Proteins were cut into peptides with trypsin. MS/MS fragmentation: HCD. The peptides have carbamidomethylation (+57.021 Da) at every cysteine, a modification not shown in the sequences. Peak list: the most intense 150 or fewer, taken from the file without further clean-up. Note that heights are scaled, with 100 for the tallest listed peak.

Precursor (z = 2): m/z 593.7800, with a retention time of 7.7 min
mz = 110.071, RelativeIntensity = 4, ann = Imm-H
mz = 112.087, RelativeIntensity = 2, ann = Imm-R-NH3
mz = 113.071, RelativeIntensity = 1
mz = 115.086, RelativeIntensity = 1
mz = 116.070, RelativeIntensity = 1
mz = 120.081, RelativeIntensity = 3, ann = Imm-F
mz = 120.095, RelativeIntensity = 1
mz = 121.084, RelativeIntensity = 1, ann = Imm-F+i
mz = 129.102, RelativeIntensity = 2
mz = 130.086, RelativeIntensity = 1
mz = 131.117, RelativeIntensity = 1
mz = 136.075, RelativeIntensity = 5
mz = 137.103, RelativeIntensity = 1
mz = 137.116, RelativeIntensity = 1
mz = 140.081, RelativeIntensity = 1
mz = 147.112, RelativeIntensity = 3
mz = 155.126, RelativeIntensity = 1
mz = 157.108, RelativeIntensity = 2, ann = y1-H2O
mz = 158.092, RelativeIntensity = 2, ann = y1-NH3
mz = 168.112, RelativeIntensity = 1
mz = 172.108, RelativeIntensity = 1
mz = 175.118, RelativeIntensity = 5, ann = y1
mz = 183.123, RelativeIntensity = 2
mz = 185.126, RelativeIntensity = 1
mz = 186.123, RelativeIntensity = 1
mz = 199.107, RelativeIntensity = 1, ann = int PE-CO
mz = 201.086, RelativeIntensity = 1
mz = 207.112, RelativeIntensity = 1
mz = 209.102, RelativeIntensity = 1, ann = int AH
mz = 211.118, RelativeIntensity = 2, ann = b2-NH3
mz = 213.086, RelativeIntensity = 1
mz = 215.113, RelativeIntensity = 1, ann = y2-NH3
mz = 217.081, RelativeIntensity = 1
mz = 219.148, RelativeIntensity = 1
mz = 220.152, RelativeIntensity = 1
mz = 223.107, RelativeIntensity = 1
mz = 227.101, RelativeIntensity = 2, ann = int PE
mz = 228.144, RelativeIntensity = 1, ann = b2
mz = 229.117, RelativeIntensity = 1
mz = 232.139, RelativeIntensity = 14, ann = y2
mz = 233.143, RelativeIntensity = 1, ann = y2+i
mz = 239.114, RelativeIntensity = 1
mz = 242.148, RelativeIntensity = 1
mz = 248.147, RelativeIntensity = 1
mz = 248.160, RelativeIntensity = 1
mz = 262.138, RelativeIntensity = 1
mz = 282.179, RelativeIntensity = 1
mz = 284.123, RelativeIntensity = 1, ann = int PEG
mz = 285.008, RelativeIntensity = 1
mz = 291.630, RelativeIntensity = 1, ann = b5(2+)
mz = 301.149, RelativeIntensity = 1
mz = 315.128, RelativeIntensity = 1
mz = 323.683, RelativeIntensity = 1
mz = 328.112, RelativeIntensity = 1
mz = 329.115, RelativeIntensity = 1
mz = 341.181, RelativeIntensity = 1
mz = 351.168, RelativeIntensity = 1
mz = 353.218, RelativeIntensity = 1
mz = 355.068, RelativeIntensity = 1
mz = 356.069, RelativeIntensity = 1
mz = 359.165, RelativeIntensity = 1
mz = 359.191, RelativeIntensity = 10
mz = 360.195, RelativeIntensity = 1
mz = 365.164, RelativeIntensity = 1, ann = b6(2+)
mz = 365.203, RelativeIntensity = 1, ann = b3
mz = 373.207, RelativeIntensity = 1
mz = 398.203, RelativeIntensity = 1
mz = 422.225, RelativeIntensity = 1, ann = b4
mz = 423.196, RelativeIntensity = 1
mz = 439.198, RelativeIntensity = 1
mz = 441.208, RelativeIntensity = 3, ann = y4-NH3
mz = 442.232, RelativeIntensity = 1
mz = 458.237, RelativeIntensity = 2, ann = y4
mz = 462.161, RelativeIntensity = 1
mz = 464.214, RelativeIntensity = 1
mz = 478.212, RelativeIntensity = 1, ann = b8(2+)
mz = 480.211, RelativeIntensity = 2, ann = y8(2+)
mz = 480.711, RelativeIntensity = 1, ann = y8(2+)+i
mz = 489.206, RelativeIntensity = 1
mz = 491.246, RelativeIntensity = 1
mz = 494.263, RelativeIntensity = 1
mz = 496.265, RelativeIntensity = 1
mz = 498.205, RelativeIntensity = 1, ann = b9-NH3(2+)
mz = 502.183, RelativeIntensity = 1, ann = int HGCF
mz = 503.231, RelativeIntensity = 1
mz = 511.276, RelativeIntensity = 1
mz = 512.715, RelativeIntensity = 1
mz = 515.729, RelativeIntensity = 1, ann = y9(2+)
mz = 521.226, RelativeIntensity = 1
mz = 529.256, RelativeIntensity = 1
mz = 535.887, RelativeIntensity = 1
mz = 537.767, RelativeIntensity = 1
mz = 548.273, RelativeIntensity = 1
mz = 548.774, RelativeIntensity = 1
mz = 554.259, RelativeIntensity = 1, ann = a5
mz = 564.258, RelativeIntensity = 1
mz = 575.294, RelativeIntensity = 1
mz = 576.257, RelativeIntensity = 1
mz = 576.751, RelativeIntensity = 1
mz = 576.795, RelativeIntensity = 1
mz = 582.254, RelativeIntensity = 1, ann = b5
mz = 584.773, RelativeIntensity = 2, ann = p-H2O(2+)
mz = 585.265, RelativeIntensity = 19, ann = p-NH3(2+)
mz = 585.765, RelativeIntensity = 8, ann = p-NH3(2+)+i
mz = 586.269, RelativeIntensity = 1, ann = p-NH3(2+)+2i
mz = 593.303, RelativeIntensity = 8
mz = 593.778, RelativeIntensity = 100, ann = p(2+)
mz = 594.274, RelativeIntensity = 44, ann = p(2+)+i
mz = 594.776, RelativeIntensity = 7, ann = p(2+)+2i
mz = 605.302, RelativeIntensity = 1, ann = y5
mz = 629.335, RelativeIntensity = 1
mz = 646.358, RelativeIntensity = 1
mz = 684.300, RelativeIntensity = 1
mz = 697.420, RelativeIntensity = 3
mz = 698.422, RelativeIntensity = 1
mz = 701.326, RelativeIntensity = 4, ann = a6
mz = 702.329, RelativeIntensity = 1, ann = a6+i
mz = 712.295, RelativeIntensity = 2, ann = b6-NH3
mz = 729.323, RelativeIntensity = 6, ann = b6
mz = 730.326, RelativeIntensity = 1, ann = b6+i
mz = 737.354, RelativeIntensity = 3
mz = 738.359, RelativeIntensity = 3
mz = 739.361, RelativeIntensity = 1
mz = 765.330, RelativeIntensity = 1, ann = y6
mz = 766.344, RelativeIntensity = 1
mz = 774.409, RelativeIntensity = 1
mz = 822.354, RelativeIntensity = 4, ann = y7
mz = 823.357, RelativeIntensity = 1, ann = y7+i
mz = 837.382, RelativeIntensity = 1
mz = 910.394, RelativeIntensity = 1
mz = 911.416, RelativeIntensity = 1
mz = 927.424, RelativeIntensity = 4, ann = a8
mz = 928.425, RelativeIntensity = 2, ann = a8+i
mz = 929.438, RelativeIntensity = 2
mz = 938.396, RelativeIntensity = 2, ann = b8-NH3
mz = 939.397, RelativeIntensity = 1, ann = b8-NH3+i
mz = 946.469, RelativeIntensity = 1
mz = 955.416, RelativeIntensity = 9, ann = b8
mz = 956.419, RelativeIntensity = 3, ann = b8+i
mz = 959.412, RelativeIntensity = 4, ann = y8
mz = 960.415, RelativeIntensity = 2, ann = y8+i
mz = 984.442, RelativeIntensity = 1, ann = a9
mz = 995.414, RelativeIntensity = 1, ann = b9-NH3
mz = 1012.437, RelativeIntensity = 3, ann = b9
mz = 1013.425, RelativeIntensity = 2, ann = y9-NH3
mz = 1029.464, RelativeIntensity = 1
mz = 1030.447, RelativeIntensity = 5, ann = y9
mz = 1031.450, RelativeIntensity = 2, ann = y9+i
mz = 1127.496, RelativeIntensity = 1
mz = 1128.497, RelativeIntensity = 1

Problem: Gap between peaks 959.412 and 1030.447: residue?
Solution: The step is 71.035; alanine (A) has residue mass 71.037 and matches it.

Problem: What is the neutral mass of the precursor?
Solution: Applying (m/z − 1.00728) × 2 yields 1185.545 Da.

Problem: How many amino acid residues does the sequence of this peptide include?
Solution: Residue count: 10.

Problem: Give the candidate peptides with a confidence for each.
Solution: RAHGCFPEGR
Conf.: 0.99

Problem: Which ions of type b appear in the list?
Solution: b2, b3, b4, b5, b6, b8 and b9.

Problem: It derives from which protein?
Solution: Interferon regulatory factor 2-binding protein 2 (IRF2BP2, Q7Z5L9), residues 61 to 70.

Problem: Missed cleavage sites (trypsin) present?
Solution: Missed after R1; count 1.